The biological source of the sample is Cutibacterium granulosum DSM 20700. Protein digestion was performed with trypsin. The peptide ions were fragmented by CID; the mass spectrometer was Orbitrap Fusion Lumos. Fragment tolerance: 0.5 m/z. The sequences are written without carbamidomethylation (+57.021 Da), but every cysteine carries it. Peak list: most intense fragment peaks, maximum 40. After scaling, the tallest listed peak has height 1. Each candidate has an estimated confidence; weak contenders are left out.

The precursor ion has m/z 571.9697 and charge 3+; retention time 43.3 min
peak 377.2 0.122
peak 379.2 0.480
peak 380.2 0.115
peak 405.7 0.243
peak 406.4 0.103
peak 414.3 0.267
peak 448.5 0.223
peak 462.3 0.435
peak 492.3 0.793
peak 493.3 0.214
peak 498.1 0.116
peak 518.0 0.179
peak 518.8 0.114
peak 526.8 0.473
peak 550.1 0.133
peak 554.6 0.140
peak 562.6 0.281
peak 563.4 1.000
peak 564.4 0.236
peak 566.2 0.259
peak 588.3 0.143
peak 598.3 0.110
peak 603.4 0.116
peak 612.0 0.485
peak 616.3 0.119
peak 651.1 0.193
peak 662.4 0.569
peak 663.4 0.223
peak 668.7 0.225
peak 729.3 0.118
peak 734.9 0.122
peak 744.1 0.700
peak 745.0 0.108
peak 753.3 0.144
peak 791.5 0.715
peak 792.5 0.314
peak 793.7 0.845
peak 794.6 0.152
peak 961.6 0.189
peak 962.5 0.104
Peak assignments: y3 at 379.2, y4 at 492.3, y5 at 563.4, y6 at 662.4, y7 at 791.5, y9 at 961.6, y10^2+ at 550.1, y12^2+ at 651.1, y14^2+ at 744.1, y15^2+ at 793.7, b4 at 414.3, b6 at 616.3, b7 at 753.3, b7^2+ at 377.2, b9^2+ at 462.3, b10^2+ at 526.8, b12^2+ at 612.0, b13^2+ at 668.7, b8^2+ or y11^3+ at 405.7, b6-H2O or y11-H2O^2+ at 598.3, precursor-H2O^3+ at 566.2, y3 M+1 at 380.2, y4 M+1 at 493.3, y5 M+1 at 564.4, y6 M+1 at 663.4, y7 M+1 at 792.5, y9 M+1 at 962.5
Match: KVADSDHGIEVALFGR (near certain)
Mods: none | Chemical formula: C75H120N22O24 | Monoisotopic mass: 1712.8846 Da | Precursor error: +1.6 ppm | Explained intensity: 84% | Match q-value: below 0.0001 | Source protein: CRISPR-associated protein CasC (L860_05625, A0A9X5LUL6) | Species: Cutibacterium granulosum | Precursor neutral mass: 1712.887 Da